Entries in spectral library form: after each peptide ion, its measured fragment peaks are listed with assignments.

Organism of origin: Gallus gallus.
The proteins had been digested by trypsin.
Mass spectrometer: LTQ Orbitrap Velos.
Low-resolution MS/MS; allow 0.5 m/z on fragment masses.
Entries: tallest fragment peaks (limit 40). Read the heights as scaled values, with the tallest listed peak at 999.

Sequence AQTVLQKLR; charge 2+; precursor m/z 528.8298
<peaks>
858.66;321 y7 isotope
857.62;759 y7
757.56;201 y6 isotope
756.60;478 y6
679.12;130
663.76;121
658.52;283 y5 isotope
657.51;999 y5
641.47;53 b6
545.47;118 y4 isotope
544.35;457 y4
502.51;354
499.06;96
498.05;88
496.46;81
495.43;57 b5-H2O
493.64;182 y8 2+
489.49;65
485.00;326
484.29;162
475.73;192
467.28;59
453.09;146
429.43;700 y7 2+
420.50;428 y7-H2O 2+
417.39;52 y3 isotope
416.38;234 y3
399.44;56 y3-NH3
382.26;144 b4-H2O
365.07;75
337.24;67
329.29;71 y5 2+
301.18;125 b3
288.33;158 y2
284.28;91
283.20;199 b3-H2O
222.09;57
200.03;146 b2
183.06;88 b2-NH3
175.07;93 y1
</peaks>
Confidence: firm, 99%

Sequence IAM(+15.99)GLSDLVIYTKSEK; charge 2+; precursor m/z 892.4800
<peaks>
1453.83;71 y13 isotope
1452.80;108 y13
1284.83;58
1283.73;196 y11 isotope
1282.72;323 y11
1264.82;54 y11-H2O
1196.68;87 y10 isotope
1195.67;162 y10
1081.72;97 y9 isotope
1080.70;152 y9
1046.71;49
1029.71;48 b10
968.60;111 y8 isotope
967.66;237 y8
966.94;67
917.51;48 b9 isotope
916.42;72 b9
868.55;131 y7
862.33;95
861.57;164
860.79;999
857.81;83
854.41;52
852.61;77
851.69;125
850.75;76
836.66;94
835.88;76 y15 2+
817.58;70 b8
804.28;107
803.31;45
801.69;57
800.71;288 y14 2+
769.61;99
768.67;206
756.54;111 y6 isotope
755.53;259 y6
704.41;55 b7
592.37;98 y5
363.28;46 y3
</peaks>
Confidence: firm, 99%

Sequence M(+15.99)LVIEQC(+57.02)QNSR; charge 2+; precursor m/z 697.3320
<peaks>
1134.59;134 y9 isotope
1133.56;303 y9
1035.48;329 y8 isotope
1034.50;999 y8
1017.52;58 y8-NH3
1016.63;57 y8-H2O
952.12;145
922.43;245 y7 isotope
921.40;859 y7
904.41;56
903.46;66 y7-H2O
873.86;179
830.20;53
810.87;86
793.41;89 y6 isotope
792.42;438 y6
775.37;77 y6-NH3
671.10;244
667.49;52
666.59;58
665.57;526
664.36;353 y5
662.16;188
660.90;141
657.44;76
656.56;147
655.40;77
653.73;55
642.95;52
639.36;55
626.67;72
602.35;85 b5
567.39;144 y9 2+
504.33;71 y4
473.31;115 b4
376.24;74 y3
360.26;590 b3
296.29;134
261.18;157 b2
233.09;52 a2
</peaks>
Confidence: firm, 99%